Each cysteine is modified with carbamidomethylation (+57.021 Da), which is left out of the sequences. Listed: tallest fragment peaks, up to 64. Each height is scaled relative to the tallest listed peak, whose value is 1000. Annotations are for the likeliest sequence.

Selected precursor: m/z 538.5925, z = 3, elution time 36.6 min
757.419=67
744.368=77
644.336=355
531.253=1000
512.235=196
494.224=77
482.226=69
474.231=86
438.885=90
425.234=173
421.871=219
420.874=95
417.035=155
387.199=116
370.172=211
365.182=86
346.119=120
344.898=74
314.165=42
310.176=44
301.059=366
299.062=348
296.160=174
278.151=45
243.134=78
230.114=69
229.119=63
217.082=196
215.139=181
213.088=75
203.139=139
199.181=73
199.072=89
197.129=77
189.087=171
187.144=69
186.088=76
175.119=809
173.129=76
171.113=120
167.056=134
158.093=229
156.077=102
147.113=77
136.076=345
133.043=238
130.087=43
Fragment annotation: {"y1": 175.119, "y3": 387.199, "y4": 474.231, "y5": 531.253, "y6": 644.336, "y7": 757.419, "b2": 186.088, "b3": 346.119, "y3-NH3": 370.172, "a2": 158.093, "PPT-H2O internal": 278.151, "PPT internal": 296.160, "PPTSE internal": 512.235, "imm. C(cam)": 133.043}
Rank 1: NACPPTSELLGSPDR (almost certain)
PTMs: only the fixed ones | Matched intensity: 48% | Protein match: Glutathione peroxidase (GPX3, A0A9L0SW24) | Location: 161-175 | Organism: Equus caballus | Neutral mass: 1612.756 Da | Stretches of unproven order: N1-A2, P4-E8, P13-D14

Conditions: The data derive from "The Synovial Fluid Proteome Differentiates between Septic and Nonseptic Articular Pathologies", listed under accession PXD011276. organism=Equus caballus. Recorded for this sample: material: synovial fluid; health: osteochondrosis; extract: ProteoMiner low-abundance protein enrichment, on-bead tryptic digest. Digested with trypsin. Data were collected on Q Exactive.